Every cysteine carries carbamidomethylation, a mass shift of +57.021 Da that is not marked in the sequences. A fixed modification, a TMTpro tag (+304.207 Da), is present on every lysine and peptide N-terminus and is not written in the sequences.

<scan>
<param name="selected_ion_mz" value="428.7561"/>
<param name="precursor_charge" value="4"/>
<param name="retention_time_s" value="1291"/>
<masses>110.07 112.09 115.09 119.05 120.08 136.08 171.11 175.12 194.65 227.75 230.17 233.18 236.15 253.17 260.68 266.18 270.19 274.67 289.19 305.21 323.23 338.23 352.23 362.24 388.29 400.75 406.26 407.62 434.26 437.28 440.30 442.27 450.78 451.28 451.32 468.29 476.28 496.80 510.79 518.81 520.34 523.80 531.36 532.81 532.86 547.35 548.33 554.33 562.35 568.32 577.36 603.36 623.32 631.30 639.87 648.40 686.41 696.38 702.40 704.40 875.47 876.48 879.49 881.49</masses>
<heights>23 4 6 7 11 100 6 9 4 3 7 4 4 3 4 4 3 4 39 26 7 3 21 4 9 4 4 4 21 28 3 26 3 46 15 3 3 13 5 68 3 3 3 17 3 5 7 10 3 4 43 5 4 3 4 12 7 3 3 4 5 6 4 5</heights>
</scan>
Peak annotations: 451.32 (y1 +K), 520.34 (y2 +S[Dehydrated]), 260.68 (y2++), 577.36 (y3 +G), 289.19 (y3++), 648.40 (y4 +A), 434.26 (b1 +E), 547.35 (b2 +I), 352.23 (b3++ +R), 400.75 (b4++ +P), 451.28 (b5++ +T), 532.81 (b6++ +Y), 568.32 (b7++ +A), 686.41 (b3-NH3), 442.27 (b5-H2O++), 523.80 (b6-H2O++), 406.26 (a1), 270.19 (IR internal), 112.09 (R-NH3 immonium), 136.08 (Y immonium), 305.21 (intact tag)
Peptide call: EIRPTYAGS[Dehydrated]K (90%)
Theoretical neutral mass: 1710.9914 Da; Precursor error: +2.3 ppm; Matched intensity: 56%; Bonds covered: 9 of 9; Observed mass: 1710.995 Da

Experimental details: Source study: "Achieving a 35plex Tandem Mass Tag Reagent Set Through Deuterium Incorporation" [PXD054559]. Sampled organism(s): Homo sapiens. Digestion: trypsin. Fragmentation used: HCD.